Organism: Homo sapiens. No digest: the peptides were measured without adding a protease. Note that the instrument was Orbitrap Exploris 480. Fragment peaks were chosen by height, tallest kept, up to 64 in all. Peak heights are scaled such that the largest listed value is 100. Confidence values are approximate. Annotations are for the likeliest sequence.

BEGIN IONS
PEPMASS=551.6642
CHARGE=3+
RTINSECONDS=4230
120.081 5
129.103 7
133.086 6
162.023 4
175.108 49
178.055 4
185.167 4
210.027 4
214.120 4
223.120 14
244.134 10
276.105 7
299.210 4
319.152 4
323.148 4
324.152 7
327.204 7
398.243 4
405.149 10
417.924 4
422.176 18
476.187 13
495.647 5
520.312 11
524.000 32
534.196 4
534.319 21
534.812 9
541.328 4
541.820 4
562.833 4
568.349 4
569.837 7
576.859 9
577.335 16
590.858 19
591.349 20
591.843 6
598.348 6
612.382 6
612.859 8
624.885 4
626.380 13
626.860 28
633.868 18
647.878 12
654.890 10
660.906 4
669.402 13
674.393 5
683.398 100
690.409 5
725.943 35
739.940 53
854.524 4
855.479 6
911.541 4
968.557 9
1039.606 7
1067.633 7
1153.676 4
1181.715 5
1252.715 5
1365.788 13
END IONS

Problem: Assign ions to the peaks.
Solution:
y2 175.108
b7 854.524
b8 911.541
b9 968.557
b10 1067.633
b10++ 534.319
b11++ 590.858
b12++ 626.380
b13++ 654.890
b14 1365.788
b14++ 683.398
b15++ 739.940
y4-H2O 327.204
b14-H2O++ 674.393
internal GGV 214.120

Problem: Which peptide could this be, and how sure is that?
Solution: LDRKEVLGGVIAGGLVG - 0.99

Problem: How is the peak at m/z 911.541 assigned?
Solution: Peak m/z 911.541 -> b8: the first 8 residues (LDRKEVLG), charge 1+.